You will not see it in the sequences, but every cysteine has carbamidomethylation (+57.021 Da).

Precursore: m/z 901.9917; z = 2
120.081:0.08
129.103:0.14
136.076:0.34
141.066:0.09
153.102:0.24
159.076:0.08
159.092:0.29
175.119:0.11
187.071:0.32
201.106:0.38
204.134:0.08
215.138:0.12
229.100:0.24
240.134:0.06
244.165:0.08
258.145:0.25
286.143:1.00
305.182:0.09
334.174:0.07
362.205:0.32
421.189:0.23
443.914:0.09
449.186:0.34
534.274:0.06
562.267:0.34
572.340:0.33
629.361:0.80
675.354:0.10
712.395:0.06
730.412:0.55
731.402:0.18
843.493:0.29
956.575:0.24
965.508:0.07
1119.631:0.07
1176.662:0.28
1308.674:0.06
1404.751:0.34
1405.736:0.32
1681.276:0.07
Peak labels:
129.103,y(1)-H2O+
136.076,imm(Y)
159.076,a(2)+
187.071,b(2)+
201.106,int PM-CO
204.134,y(2)+
215.138,int IT
229.100,int PM
258.145,a(3)+
286.143,b(3)+
305.182,y(3)+
334.174,int GYL
362.205,y(4)+
449.186,int PMGY
562.267,int PMGYL
572.340,y(6)+
629.361,y(7)+
675.354,int PMGYLI
712.395,y(8)-H2O+
730.412,y(8)+
843.493,y(9)+
956.575,y(10)+
1119.631,y(11)+
1176.662,y(12)+
1404.751,y(14)+
Call: ADVLPMGYLITGPIGTGK
Estimated confidence: secure, 99%
Theoretical neutral mass: 1801.9648 Da
Precursor error: +2.2 ppm
Explained intensity: 78%
Bond coverage: 13 of 17
Stretches of unproven order: A1-D2, P5-M6, P13-I14, G17-K18

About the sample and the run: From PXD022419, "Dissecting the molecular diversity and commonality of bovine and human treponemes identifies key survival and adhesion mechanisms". Cleaved with trypsin. The measurements were made on Q Exactive.